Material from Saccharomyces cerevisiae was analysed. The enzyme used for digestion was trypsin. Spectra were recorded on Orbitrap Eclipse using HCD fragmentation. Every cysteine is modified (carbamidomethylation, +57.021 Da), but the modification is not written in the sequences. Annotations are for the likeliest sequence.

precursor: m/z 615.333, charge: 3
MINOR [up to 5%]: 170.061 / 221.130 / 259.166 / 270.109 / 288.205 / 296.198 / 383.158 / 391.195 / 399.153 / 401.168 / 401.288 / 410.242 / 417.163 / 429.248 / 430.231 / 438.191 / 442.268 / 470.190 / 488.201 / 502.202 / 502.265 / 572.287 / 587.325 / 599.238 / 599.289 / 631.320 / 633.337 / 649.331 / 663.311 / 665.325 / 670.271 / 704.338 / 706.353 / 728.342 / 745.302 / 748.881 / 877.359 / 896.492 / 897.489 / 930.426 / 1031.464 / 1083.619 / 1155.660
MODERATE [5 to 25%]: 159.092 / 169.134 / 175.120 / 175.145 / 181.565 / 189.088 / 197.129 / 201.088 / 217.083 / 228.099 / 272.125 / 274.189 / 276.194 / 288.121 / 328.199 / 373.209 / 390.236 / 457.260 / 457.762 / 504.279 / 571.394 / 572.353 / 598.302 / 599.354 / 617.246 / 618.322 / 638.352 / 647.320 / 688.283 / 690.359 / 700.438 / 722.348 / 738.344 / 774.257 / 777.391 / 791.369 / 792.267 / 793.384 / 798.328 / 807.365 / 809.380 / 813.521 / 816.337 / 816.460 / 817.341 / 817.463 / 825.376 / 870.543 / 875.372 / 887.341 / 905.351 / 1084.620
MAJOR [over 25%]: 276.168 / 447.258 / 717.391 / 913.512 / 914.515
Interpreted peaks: 175.12 (y1+), 288.21 (y2+), 401.29 (y3+), 571.39 (y4+), 700.44 (y5+), 813.52 (y6+), 870.54 (y7+), 728.34 (b6+), 875.37 (b7+), 438.19 (b7++), 1031.46 (b9+), 722.35 (b12++), 221.13 (a2+)
ID: TFK(ac)HGDM(ox)VGLEK(ac)LIR
Certainty: 30%
Observed mass: 1842.977 Da